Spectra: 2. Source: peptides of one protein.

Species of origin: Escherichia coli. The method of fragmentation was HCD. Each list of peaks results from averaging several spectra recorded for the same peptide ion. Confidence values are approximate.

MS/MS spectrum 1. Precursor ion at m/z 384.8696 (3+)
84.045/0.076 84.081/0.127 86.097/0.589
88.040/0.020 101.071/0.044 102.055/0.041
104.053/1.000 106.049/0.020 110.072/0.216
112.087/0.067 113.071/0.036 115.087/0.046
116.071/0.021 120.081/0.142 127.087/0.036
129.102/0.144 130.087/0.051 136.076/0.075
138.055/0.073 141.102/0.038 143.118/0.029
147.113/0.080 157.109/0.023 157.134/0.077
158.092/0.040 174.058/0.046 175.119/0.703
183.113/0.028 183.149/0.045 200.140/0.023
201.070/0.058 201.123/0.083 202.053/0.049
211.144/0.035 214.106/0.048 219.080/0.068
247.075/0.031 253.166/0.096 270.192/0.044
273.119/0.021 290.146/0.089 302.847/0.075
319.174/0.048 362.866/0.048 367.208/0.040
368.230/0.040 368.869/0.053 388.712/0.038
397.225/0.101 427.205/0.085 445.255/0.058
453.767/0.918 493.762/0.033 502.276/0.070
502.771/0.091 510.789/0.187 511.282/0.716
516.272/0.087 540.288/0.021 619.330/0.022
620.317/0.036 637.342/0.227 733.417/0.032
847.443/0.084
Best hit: MN[Deamidated]IRPLHDR - 0.99
Explained peaks:
imm(L/I): 86.097
imm(D): 88.040
imm(M): 104.053
imm(H): 110.072
imm(R-NH3): 112.087
y1-H2O+: 157.109
y1-NH3+: 158.092
y1+: 175.119
internal PL-CO: 183.149
internal PL: 211.144
y3++: 214.106
a2+: 219.080
b2+: 247.075
internal IR: 270.192
y2-NH3+: 273.119
y2+: 290.146
y7+++: 302.847
y5++: 319.174
y6-NH3++: 388.712
y6++: 397.225
y3+: 427.205
y7-NH3++: 445.255
y7++: 453.767
y8-H2O++: 502.276
y8-NH3++: 502.771
y8++: 511.282
y4+: 540.288
y5-H2O+: 619.330
y5-NH3+: 620.317
y5+: 637.342

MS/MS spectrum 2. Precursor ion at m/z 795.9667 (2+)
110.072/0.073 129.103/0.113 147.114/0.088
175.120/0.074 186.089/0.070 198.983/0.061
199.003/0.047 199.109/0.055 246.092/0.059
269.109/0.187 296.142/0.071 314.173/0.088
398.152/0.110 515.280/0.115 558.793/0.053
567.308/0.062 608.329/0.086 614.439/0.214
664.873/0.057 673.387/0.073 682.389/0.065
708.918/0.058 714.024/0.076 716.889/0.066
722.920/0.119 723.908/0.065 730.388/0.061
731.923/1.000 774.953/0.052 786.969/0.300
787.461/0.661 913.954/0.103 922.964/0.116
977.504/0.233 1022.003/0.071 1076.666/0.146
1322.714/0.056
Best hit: MNIRPLHDRVIVK - 0.99
Explained peaks:
imm(H): 110.072
y1-H2O+: 129.103
y1+: 147.114
b2+: 246.092
b4+: 515.280
b9-NH3++: 558.793
b9++: 567.308
b10-NH3++: 608.329
y5+: 614.439
b11-NH3++: 664.873
b11++: 673.387
b12++: 722.920
precursor-H2O++: 786.969
precursor-NH3++: 787.461
b8+: 977.504
y9+: 1076.666

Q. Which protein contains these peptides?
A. Co-chaperonin GroES (groES, P0A6F9).

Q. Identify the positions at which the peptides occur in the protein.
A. MNIRPLHDR (1-9), MNIRPLHDRVIVK (1-13).

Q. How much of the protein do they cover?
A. The peptides include 13 of the 97 residues of the protein (13%).